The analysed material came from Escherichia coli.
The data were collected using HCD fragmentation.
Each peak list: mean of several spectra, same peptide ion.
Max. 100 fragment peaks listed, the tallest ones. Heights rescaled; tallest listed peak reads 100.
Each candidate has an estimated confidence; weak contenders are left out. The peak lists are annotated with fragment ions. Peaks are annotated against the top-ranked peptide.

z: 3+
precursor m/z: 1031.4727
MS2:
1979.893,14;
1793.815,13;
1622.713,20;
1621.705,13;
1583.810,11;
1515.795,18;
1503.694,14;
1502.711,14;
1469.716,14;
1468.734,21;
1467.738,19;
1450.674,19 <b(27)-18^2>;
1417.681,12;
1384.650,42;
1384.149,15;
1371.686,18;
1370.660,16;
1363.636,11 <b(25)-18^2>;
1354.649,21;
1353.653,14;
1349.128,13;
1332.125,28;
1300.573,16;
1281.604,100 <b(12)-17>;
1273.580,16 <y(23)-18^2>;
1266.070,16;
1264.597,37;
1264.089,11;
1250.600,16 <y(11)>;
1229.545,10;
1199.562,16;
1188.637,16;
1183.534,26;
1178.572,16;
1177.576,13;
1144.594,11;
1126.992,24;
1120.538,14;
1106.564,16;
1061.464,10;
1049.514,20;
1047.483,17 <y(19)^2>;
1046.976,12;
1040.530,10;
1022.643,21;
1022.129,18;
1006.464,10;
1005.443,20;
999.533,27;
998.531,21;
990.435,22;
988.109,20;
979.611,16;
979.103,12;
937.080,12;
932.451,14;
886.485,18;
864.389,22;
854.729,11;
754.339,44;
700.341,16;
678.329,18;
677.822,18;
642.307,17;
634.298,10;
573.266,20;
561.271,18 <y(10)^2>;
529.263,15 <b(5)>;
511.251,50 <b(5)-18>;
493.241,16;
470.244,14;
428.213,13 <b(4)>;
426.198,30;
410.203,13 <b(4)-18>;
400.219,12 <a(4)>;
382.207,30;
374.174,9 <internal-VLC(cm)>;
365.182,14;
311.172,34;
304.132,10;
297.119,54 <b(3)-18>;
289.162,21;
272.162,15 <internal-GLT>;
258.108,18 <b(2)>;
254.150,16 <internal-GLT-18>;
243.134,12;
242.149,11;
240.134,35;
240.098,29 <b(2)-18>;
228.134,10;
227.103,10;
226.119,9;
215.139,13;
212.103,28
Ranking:
1) EQGLTPVLC(cm)IGETEAENEAGK(cm)TEEVCAR | low